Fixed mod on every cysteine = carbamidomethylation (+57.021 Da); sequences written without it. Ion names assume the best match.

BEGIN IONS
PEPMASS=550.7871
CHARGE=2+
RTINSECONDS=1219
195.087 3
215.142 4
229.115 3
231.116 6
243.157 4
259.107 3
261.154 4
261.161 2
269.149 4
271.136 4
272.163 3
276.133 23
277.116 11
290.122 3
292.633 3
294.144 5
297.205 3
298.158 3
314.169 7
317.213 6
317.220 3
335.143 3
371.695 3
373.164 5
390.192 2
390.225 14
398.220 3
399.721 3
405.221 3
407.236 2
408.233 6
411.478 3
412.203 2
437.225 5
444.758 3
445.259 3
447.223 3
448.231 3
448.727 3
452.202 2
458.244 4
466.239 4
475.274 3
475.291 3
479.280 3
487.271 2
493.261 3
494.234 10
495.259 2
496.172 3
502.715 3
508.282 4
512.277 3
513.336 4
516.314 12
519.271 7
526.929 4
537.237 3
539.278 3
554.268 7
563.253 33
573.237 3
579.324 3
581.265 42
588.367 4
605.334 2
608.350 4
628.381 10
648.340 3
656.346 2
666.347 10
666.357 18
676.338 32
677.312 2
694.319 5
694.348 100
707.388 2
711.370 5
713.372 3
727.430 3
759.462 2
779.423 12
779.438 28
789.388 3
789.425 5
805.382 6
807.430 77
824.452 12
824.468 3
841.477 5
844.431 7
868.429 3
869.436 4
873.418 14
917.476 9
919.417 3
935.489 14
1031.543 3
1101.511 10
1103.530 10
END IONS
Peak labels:
694.348	b_7+
807.430	b_8+
581.265	b_6+
563.253	b_6-H2O+
676.338	b_7-H2O+
779.438	a_8+
276.133	y_2-H2O+
666.357	a_7+
935.489	b_9+
277.116	y_2-NH3+
494.234	b_5+
917.476	b_9-H2O+
294.144	y_2+
789.425	b_8-H2O+
466.239	a_5+
195.087	internal HG
272.163	a_3+
229.115	b_2+
Candidate: LDAHGSILQF [firm]
Modifications: none
Monoisotopic mass: 1099.5662 Da
Precursor error: -6.0 ppm
Matched intensity: 54%
Bond coverage: 6 of 9
From protein: Cytochrome C family protein (Amuc_0379, B2UNA6)
Protein positions: 116-125
Cleavage: one end was not made by the enzyme
Residues the ladder does not order: L1-D2, A3-G5

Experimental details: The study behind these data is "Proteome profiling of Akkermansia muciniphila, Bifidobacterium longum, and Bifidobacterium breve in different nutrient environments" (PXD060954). Sample origin: Akkermansia muciniphila ATCC BAA-835. Conditions of this sample: strain: ATCC BAA-835; treatment: monoculture; medium: BHI base medium; material: cell pellet; time: 24 h. The peptides come from proteins digested with trypsin. Instrument = timsTOF Pro.